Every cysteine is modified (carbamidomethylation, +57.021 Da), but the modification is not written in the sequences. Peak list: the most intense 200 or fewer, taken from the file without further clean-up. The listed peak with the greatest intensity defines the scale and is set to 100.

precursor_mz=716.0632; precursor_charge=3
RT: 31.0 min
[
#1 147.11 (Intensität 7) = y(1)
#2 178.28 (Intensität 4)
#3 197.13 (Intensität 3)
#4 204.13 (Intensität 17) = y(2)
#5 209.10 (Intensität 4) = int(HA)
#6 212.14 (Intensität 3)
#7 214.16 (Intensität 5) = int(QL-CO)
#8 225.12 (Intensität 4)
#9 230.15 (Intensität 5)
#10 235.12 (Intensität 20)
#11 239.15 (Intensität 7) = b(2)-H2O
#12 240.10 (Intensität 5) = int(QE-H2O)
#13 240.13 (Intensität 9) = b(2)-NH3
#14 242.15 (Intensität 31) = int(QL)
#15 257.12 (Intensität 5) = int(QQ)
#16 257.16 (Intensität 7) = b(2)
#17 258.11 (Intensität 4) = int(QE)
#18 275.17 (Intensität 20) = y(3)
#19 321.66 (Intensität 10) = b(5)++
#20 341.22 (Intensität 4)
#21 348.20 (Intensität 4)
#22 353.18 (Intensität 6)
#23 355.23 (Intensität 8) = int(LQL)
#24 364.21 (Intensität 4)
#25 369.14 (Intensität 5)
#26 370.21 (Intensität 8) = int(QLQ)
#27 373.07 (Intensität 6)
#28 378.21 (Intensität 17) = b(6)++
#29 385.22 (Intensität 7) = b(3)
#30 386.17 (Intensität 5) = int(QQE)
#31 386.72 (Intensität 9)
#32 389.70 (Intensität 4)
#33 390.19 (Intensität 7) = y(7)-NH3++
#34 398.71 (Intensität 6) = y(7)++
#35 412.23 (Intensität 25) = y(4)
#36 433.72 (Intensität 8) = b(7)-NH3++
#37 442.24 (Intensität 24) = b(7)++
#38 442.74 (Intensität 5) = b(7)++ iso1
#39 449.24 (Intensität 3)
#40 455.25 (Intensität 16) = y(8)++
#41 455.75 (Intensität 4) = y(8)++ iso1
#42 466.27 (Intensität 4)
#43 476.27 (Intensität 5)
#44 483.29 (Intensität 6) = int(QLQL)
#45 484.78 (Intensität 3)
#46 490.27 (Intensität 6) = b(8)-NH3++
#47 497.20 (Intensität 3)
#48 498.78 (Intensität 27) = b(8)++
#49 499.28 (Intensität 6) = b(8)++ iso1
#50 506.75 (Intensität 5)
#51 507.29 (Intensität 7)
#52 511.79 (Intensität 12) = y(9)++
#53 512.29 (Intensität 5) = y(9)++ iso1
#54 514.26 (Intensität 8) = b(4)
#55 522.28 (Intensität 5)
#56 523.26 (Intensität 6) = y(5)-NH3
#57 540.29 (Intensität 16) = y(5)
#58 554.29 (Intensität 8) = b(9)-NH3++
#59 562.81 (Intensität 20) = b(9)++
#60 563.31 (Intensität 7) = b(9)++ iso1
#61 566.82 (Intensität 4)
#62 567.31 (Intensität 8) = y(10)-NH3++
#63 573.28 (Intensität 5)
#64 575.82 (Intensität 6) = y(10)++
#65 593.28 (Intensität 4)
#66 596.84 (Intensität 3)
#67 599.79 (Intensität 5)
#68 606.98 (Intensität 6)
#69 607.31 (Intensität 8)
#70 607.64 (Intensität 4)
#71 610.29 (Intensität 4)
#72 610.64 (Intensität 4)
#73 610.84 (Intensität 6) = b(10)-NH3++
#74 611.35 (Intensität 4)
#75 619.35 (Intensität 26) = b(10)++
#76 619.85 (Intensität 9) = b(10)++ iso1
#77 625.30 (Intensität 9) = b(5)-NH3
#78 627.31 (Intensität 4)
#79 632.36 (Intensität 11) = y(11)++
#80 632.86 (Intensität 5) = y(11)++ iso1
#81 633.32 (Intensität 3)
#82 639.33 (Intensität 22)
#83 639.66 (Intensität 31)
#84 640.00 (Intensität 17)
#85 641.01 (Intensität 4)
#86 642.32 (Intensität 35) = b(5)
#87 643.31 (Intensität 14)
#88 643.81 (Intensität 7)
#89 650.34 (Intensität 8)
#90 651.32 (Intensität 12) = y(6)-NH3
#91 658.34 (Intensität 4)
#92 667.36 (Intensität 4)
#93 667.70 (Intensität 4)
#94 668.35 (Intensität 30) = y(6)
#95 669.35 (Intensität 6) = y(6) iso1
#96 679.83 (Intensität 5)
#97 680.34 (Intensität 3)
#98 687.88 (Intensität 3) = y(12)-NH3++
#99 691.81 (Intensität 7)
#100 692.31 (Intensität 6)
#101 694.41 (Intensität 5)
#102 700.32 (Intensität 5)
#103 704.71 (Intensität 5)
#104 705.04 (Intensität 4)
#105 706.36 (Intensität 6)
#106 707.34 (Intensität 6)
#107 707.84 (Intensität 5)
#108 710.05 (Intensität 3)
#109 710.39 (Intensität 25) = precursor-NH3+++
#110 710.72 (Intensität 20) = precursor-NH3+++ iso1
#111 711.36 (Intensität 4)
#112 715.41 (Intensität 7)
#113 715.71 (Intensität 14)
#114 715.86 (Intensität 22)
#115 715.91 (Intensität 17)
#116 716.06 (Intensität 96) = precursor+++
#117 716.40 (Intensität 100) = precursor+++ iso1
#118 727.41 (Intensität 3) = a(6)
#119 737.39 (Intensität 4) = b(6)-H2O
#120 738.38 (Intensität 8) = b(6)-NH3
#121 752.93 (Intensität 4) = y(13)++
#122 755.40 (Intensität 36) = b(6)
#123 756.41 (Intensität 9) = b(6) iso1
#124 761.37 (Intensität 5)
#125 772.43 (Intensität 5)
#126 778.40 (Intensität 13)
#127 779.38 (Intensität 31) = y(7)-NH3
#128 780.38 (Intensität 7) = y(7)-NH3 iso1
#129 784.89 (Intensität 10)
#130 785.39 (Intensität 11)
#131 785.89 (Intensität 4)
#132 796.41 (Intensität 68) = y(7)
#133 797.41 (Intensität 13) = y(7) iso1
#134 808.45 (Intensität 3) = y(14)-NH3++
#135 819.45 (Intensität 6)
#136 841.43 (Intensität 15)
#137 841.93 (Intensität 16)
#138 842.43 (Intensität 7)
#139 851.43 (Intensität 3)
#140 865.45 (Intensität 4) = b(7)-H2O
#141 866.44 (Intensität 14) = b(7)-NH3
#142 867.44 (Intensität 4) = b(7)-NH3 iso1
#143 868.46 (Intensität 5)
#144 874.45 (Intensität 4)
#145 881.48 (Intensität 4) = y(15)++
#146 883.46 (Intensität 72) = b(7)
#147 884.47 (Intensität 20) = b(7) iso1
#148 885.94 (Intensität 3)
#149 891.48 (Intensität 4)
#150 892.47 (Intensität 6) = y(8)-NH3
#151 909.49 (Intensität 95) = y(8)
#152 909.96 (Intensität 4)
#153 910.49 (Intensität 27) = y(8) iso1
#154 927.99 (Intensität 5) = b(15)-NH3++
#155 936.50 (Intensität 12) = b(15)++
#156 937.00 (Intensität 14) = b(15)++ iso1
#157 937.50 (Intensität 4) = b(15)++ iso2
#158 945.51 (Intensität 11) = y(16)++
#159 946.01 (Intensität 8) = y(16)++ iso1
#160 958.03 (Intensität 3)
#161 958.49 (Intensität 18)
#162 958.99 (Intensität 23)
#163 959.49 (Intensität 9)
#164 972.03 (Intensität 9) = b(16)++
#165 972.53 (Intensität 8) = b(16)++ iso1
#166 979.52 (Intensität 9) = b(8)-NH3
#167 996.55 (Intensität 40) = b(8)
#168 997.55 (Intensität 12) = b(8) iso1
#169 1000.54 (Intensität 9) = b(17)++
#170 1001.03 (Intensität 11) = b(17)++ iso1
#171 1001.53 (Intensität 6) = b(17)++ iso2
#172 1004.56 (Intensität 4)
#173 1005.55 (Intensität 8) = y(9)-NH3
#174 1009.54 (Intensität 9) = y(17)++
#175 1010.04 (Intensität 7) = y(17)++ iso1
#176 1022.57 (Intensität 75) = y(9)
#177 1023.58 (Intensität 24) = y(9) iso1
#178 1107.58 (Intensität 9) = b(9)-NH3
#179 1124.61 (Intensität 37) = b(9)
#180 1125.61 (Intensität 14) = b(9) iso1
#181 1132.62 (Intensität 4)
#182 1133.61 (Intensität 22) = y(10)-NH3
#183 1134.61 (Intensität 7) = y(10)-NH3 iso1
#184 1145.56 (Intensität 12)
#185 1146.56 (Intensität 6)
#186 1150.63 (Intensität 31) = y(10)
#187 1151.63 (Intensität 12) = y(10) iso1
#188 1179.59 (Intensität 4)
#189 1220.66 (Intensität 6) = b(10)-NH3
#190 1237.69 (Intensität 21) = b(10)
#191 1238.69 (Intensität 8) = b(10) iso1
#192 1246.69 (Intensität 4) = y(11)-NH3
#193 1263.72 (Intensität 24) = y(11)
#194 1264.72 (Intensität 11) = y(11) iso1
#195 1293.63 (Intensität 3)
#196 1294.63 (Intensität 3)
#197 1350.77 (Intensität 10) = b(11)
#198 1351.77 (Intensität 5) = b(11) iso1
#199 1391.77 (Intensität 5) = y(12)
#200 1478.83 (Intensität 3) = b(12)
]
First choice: KQQEQLQLQLLQQQHAGK, 99%
PTMs: none
Molecular formula: C92H156N30O29
Monoisotopic mass: 2145.1654 Da
Error: +1.1 ppm
Bonds covered: 17 of 17
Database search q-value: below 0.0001
Precursor neutral mass: 2145.168 Da
Order not shown by the fragments: none

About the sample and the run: Organisms in this study: Homo sapiens and Mus musculus. Sample details: genotype: JMJD5 catalytically dead mutant. Protease used: trypsin. Instrument: Orbitrap Fusion Lumos (fragmentation by HCD).